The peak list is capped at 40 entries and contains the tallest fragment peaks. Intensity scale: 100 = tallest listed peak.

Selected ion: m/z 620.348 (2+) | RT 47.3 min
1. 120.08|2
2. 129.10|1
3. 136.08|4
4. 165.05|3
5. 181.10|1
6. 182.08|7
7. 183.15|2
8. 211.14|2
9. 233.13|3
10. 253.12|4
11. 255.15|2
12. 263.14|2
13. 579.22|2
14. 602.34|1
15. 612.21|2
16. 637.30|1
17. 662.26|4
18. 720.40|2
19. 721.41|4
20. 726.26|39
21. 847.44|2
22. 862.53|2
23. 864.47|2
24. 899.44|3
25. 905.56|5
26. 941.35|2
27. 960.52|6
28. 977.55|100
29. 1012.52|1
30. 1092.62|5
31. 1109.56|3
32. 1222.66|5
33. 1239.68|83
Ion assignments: 864.47 y8 | 263.14 b2 | 977.55 b9 | 847.44 y8-NH3 | 960.52 b9-NH3 | 1239.68 precursor | 120.08 imm F | 136.08 imm Y
Best hit: VYLVAFLGNML
Est. probability: 40%
Lower-ranked matches: KVIGNGSFGVVY (confidence 10%)

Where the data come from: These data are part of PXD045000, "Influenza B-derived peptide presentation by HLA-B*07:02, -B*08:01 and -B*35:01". Source organism: Homo sapiens. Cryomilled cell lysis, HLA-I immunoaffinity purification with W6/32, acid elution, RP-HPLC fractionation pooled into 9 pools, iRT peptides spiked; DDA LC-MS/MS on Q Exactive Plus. Conditions of this sample: strain: C1R.B*35:01; material: B-lymphoblastoid cells; genotype: transfected with HLA-B*35:01; treatment: uninfected; extract: HLA class I peptides immunopurified with W6/32 antibody; fraction: pool 1. There was no protease digestion in this experiment.